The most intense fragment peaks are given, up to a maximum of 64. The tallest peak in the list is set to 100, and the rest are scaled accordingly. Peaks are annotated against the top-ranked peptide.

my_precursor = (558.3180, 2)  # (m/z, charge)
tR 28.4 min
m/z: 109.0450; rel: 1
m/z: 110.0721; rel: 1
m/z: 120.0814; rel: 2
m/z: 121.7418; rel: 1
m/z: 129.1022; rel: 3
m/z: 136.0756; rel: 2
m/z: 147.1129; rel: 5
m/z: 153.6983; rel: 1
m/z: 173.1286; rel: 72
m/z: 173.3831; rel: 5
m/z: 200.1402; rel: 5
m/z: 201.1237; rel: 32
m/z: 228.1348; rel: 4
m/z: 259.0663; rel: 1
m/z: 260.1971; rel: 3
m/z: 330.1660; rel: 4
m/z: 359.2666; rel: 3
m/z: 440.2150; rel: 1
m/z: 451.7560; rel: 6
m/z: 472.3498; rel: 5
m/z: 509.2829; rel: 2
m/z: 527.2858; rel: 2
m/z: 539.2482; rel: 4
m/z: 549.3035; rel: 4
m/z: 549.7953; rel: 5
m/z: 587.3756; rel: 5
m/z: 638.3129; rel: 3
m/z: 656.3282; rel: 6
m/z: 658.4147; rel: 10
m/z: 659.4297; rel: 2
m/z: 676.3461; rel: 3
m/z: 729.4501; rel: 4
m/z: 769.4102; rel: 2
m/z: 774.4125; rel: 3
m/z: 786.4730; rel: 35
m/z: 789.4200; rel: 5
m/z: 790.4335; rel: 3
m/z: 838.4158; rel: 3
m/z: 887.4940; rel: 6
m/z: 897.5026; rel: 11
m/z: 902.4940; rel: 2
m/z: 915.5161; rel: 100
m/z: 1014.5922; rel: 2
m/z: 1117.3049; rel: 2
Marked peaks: y1-H2O at 129.1022, y1 at 147.1129, a2 at 173.1286, b2 at 201.1237, y2 at 260.1971, b3 at 330.1660, y3 at 359.2666, b5-H2O at 440.2150, y4 at 472.3498, y5 at 587.3756, y6 at 658.4147, y7 at 729.4501, y8 at 786.4730, y9-H2O at 897.5026, y9 at 915.5161, y10 at 1014.5922
Candidate sequences: {"TVEGAADLVIK": "99%"}
Modifications: none; Chemical formula: C49H86N12O17; Calculated monoisotopic mass: 1114.6234 Da; Explained intensity: 76%; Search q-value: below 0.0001; Protein's organism: Ferrimicrobium acidiphilum; Neutral mass: 1114.621 Da

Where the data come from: Organism of origin: Ferrimicrobium acidiphilum DSM 19497. Sample conditions: strain: DSM 19497; material: cells. Proteins were digested with trypsin. Precursors were fragmented using HCD; instrument: Orbitrap Fusion.